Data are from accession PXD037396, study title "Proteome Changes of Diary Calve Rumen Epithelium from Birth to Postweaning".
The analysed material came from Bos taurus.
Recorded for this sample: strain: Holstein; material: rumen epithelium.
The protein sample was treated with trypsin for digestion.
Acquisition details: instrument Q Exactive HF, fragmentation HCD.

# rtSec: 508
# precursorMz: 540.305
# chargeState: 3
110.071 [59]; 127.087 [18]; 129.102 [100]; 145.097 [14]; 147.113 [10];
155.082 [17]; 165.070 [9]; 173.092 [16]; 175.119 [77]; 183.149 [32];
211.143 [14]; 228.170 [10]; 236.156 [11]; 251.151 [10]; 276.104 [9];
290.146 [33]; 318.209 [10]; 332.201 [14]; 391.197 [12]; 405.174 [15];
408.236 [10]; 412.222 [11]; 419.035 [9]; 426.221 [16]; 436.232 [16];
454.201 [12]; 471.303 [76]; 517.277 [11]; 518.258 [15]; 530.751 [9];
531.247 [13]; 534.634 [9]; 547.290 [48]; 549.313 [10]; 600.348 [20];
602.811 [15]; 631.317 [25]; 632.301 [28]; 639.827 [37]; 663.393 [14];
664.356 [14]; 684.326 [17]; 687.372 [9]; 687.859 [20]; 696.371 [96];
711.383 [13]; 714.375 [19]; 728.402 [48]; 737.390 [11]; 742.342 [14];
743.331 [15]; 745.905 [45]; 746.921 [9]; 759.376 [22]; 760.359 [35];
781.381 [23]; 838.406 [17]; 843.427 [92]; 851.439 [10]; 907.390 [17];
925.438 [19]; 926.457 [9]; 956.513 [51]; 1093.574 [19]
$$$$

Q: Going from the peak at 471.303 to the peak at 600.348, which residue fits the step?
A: Gap: 129.045 | Match: glutamate (E) | Residue mass: 129.043

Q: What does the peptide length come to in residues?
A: Residue count: 14.

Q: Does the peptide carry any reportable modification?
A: No modification to report.

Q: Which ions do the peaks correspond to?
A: 175.119: y1 +R; 471.303: y4 +PAK; 236.156: y4^2; 600.348: y5 +E; 728.402: y6 +Q; 843.427: y7 +D; 956.513: y8 +L; 1093.574: y9 +H; 547.290: y9^2; 639.827: y11^2 +GQ; 696.371: y12^2 +L; 745.905: y13^2 +V; 228.170: b2 +KV; 663.393: b6; 332.201: b6^2; 711.383: y6-NH3; 602.811: y10-NH3^2; 631.317: y11-NH3^2; 687.372: y12-H2O^2; 687.859: y12-NH3^2; 737.390: y13-NH3^2; 211.143: b2-NH3; 534.634: parent-NH3^3; 251.151: int HL; 436.232: int LGQH; 110.071: H immonium

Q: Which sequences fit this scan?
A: KVLGQHLDQEPAKR, probability 99%

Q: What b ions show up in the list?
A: b2 and b6.

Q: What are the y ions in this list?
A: y1, y4, y5, y6, y7, y8, y9, y11, y12 and y13.

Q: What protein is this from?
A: Involucrin (IVL, A0ABI0P6Q9), residues 350 to 363.